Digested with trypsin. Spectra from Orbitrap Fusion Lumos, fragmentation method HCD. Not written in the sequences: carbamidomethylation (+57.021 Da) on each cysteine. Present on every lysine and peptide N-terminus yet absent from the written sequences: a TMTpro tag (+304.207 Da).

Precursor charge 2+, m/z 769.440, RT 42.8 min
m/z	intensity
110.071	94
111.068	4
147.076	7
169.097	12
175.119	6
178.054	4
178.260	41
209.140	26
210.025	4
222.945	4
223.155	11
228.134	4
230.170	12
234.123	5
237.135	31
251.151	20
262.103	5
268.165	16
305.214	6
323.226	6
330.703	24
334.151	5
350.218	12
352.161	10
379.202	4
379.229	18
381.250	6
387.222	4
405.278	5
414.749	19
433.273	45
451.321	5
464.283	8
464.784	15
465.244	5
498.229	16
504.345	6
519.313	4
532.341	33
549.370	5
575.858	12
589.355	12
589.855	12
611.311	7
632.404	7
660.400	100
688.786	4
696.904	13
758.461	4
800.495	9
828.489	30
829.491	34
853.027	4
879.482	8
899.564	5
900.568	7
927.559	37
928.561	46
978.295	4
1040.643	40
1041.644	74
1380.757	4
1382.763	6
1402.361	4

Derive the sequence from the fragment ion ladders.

A precursor at m/z 769.440 with charge 2+ means a neutral mass of 1536.865 Da.

y ions: C-terminus first, starting mass water plus a proton (19.018):
y1 147.076: +128.058 = Q
y2 262.103: +115.027 = D
y4 498.229: +236.126 = a gap that fits H + V (order open)
y5 611.311: +113.082 = L/I
Remainder from the last y ion to MH+: 926.56 = a stretch of undetermined residues

Take a proton (1.007) as the start and read the b series from the N-terminus:
b1 433.273: +432.266 = Q with the terminal +304.21
b2 532.341: +99.068 = V
b3 660.400: +128.059 = Q
b5 828.489: +168.089 = a gap that fits A + P (order open)
b6 927.559: +99.070 = V
b7 1040.643: +113.084 = L/I

Together the steps give QVQ[gap 168.089]VL[gap 236.126]DQ, with each open stretch written as its mass. Each L may be isoleucine.

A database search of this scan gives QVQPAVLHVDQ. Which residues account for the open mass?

The gap of 168.089 is PA, calculated 168.090.
The gap of 236.126 is HV, calculated 236.127.
Calculated mass 1536.858 Da; observed 1536.865 Da.

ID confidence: very high, 99%
Assigned peaks: 110.071 is imm. H; 147.076 is y1; 169.097 is internal PA; 209.140 is internal HV-CO; 223.155 is internal LH-CO; 228.134 is internal VQ; 237.135 is internal HV; 251.151 is internal LH; 262.103 is y2; 268.165 is internal PAV; 305.214 is whole tag; 350.218 is internal VLH; 352.161 is internal HVD; 381.250 is internal PAVL; 405.278 is a1; 433.273 is b1; 465.244 is internal LHVD; 498.229 is y4; 504.345 is a2; 532.341 is b2; 589.355 is b8^2+; 589.855 is b8^2+ iso1; 611.311 is y5; 632.404 is a3; 660.400 is b3; 800.495 is a5; 828.489 is b5; 899.564 is a6; 927.559 is b6; 1040.643 is b7